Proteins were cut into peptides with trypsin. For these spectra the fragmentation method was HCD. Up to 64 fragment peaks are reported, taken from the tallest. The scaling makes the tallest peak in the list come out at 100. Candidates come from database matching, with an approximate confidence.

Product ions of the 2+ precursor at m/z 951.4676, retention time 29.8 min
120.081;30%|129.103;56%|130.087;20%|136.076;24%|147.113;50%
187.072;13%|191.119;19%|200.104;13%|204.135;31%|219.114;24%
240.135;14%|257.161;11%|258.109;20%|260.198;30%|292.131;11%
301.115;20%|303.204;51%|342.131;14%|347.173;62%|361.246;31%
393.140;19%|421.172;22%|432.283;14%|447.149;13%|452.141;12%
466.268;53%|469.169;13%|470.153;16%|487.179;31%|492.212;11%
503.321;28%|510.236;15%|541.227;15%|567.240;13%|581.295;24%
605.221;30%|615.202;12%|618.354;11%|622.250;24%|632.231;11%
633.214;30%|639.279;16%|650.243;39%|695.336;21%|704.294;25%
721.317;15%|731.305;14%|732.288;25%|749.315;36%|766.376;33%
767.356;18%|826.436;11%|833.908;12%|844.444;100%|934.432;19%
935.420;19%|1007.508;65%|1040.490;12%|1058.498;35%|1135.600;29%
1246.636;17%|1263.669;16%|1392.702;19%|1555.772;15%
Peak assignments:
  147.113 y1
  260.198 y2
  361.246 y3
  432.283 y4
  503.321 y5
  618.354 y6
  844.444 y8
  1007.508 y9
  1135.600 y10
  1263.669 y11
  1392.702 y12
  1555.772 y13
  219.114 b2
  347.173 b3
  510.236 b4
  639.279 b5
  1058.498 b8
  129.103 y1-H2O
  130.087 y1-NH3
  826.436 y8-H2O
  1246.636 y11-NH3
  833.908 y14-NH3^2
  622.250 b5-NH3
  1040.490 b8-H2O
  191.119 a2
  187.072 internal DA
  200.104 internal AQ
  257.161 internal QK
  258.109 internal EQ
  292.131 internal QY
  342.131 internal PED
  421.172 internal QYE
  492.212 internal AQYE
  120.081 imm F
  136.076 imm Y
Best hit: FAQYEQKYPEDAATLK (confident, 99%)
Calculated mass: 1900.9207 Da; Mass error: -0.0 ppm; Intensity explained: 57%; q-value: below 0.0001; Measured neutral mass: 1900.921 Da; Order not shown by the fragments: F1-A2, P9-E10